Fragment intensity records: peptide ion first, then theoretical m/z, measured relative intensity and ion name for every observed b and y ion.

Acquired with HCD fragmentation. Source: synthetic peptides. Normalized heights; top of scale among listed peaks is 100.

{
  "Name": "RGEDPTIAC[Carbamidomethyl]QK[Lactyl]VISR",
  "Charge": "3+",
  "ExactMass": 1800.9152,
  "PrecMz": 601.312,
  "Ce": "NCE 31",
  "peaks": [[175.119,100,"y1"],[458.199,33,"b4"],[474.303,24,"y4"],[375.235,23,"y3"],[656.300,21,"b6"],[769.384,18,"b7"],[262.151,16,"y2"],[840.421,12,"b8"],[674.420,10,"y5"],[802.478,6,"y6"],[555.252,5,"b5"],[1033.546,2,"y8"],[401.743,1,"y6(2+)"],[420.714,1,"b8(2+)"],[278.130,1,"b5(2+)"],[770.893,1,"b13(2+)"],[664.817,1,"b11(2+)"]]
}

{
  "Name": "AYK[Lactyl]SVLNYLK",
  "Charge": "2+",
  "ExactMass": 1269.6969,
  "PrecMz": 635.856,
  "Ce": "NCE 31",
  "peaks": [[836.488,100,"y7"],[147.113,56,"y1"],[1036.604,48,"y8"],[435.224,47,"b3"],[235.108,44,"b2"],[650.387,36,"y5"],[518.805,29,"y8(2+)"],[537.303,28,"y4"],[749.456,26,"y6"],[522.256,19,"b4"],[260.197,15,"y2"],[423.260,14,"y3"],[600.337,11,"y9(2+)"],[1011.515,4,"b8"],[621.324,4,"b5"],[424.729,2,"b7(2+)"],[1124.599,1,"b9"]]
}

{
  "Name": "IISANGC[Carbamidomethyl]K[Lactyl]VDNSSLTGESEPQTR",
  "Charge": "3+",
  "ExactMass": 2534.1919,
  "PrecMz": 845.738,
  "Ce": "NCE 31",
  "peaks": [[501.278,100,"y4"],[903.417,90,"y8"],[1004.464,68,"y9"],[717.353,55,"y6"],[227.175,32,"b2"],[630.321,16,"y5"],[1204.580,13,"y11"],[1117.548,12,"y10"],[175.119,11,"y1"],[314.207,10,"b3"],[499.287,10,"b5"],[276.167,8,"y2"],[251.143,7,"y4(2+)"],[502.736,5,"y9(2+)"],[556.309,4,"b6"],[1520.682,4,"y14"],[1291.612,3,"y12"],[385.245,3,"b4"],[404.225,3,"y3"],[709.833,2,"b13(2+)"],[1405.655,2,"y13"],[559.278,2,"y10(2+)"],[1244.594,1,"b11"],[916.456,1,"b8"],[703.331,1,"y13(2+)"],[816.898,1,"b15(2+)"],[909.931,1,"b17(2+)"],[666.317,1,"b12(2+)"],[622.801,1,"b11(2+)"],[423.701,1,"y7(2+)"],[1017.968,1,"b19(2+)"],[1130.551,1,"b10"],[845.409,1,"b16(2+)"],[1905.886,1,"b18"],[1181.047,1,"b22(2+)"],[646.310,1,"y12(2+)"]]
}

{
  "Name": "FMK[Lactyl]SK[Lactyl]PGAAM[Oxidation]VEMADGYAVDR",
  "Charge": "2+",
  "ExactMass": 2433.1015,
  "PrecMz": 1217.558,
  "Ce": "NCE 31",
  "peaks": [[479.232,100,"b3"],[680.336,76,"y6"],[834.871,45,"y16(2+)"],[1668.736,44,"y16"],[460.251,39,"y4"],[175.119,36,"y1"],[566.264,34,"b4"],[1126.483,32,"y10"],[290.146,31,"y2"],[766.380,22,"b5"],[1225.552,22,"y11"],[997.441,21,"y9"],[866.400,21,"y8"],[795.363,19,"y7"],[389.214,16,"y3"],[279.116,15,"b2"],[991.492,12,"b8"],[623.315,8,"y5"],[1514.661,8,"y14"],[1062.529,6,"b9"],[920.455,6,"b7"],[1571.683,4,"y15"],[934.930,3,"y17(2+)"],[613.280,3,"y11(2+)"],[906.404,2,"b16(2+)"],[1443.624,2,"y13"],[1437.675,1,"b12"],[820.380,1,"b14(2+)"],[863.433,1,"b6"]]
}

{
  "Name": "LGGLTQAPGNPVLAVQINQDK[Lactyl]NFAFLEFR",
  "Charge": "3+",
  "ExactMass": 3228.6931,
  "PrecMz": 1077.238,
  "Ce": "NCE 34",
  "peaks": [[322.187,100,"y2"],[909.479,96,"b10"],[1600.775,88,"y12"],[1358.674,72,"y10"],[782.420,69,"y6"],[711.382,68,"y5"],[451.230,66,"y3"],[1243.647,65,"y9"],[564.314,60,"y4"],[1043.531,58,"y8"],[641.362,57,"b7"],[929.488,46,"y7"],[228.134,45,"b3"],[1713.859,44,"y13"],[1486.733,40,"y11"],[1105.600,40,"b12"],[175.119,33,"y1"],[465.248,28,"y7(2+)"],[1841.918,25,"y14"],[570.325,17,"b6"],[1289.721,15,"b14"],[1218.684,15,"b13"],[171.113,12,"b2"],[341.218,11,"b4"],[356.195,9,"y5(2+)"],[1940.986,8,"y15"],[442.266,8,"b5"],[1388.790,7,"b15"],[795.436,6,"b9"],[1246.650,4,"y21(2+)"],[226.119,2,"y3(2+)"]]
}

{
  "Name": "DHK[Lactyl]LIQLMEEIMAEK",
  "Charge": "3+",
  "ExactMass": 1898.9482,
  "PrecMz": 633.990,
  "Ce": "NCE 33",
  "peaks": [[566.293,100,"b4"],[849.402,78,"y7"],[453.209,73,"b3"],[679.377,70,"b5"],[807.436,69,"b6"],[980.443,51,"y8"],[478.233,44,"y4"],[920.520,39,"b7"],[347.193,39,"y3"],[720.360,35,"y6"],[147.113,30,"y1"],[591.317,26,"y5"],[1093.527,24,"y9"],[253.093,23,"b2"],[404.222,20,"b6(2+)"],[276.155,19,"y2"],[340.192,9,"b5(2+)"],[460.764,9,"b7(2+)"],[1309.646,4,"b10"]]
}

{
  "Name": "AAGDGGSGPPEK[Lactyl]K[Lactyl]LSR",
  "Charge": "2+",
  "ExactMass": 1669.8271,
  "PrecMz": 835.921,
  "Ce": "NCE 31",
  "peaks": [[549.811,100,"y8(2+)"],[1098.615,84,"y8"],[1155.637,72,"y9"],[1001.563,62,"y7"],[175.119,55,"y1"],[1242.669,37,"y10"],[262.151,33,"y2"],[375.235,33,"y3"],[143.081,29,"b2"],[775.467,28,"y5"],[575.351,24,"y4"],[1299.690,23,"y11"],[315.130,21,"b4"],[578.322,19,"y9(2+)"],[1356.712,19,"y12"],[372.151,13,"b5"],[904.510,12,"y6"],[200.103,9,"b3"],[764.884,9,"y14(2+)"],[621.838,6,"y10(2+)"],[573.226,6,"b8"],[1528.760,6,"y14"],[678.859,5,"y12(2+)"],[429.173,5,"b6"],[1471.739,5,"y13"],[896.374,4,"b11"],[516.205,3,"b7"],[748.865,2,"b15(2+)"],[1599.797,1,"y15"],[670.279,1,"b9"],[1296.607,1,"b13"],[1096.491,1,"b12"],[1409.691,1,"b14"],[736.373,1,"y13(2+)"]]
}